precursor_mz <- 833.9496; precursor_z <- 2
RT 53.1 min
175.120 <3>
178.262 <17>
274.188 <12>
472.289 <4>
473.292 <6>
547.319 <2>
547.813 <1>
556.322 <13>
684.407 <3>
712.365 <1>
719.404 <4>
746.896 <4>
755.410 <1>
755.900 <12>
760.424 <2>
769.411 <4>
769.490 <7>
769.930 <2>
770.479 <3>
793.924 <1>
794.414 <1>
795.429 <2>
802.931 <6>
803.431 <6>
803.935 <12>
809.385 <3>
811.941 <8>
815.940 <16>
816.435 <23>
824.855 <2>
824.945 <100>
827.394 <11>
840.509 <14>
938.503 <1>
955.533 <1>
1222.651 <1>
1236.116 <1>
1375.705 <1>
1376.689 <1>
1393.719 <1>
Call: EITPDRDRPIAEVR
Probability correct: 0.99
Mods: none
Formula: C70H119N23O24
Precursor mass error: +2.9 ppm
Bonds covered: 6 of 13
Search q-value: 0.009
Protein: Parvulin-like PPIase (ppiD1, Q2K881)
Order not fixed by the main ion series: E1-D5, P9-E12
Fragment ions: 175.120 -> y1; 274.188 -> y2; 547.319 -> y9-H2O^2; 547.813 -> y9-NH3^2; 556.322 -> y9^2; 684.407 -> y6; 712.365 -> b6; 746.896 -> b13^2; 760.424 -> y13-H2O^2; 809.385 -> b7-H2O; 824.945 -> parent-H2O^2; 827.394 -> b7; 840.509 -> y7; 938.503 -> y8-NH3; 955.533 -> y8; 1375.705 -> b12-H2O; 1376.689 -> b12-NH3; 1393.719 -> b12

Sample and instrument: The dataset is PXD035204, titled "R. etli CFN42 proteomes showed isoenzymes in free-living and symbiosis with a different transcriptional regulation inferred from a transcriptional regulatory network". Sample from Rhizobium etli CFN 42. Sample details: strain: CFN42; material: bacteroids from root nodules; setting: symbiosis with Phaseolus vulgaris; time: 18 days post-inoculation. Digestion of the proteins employed trypsin. Instrument: LTQ; fragmentation: HCD.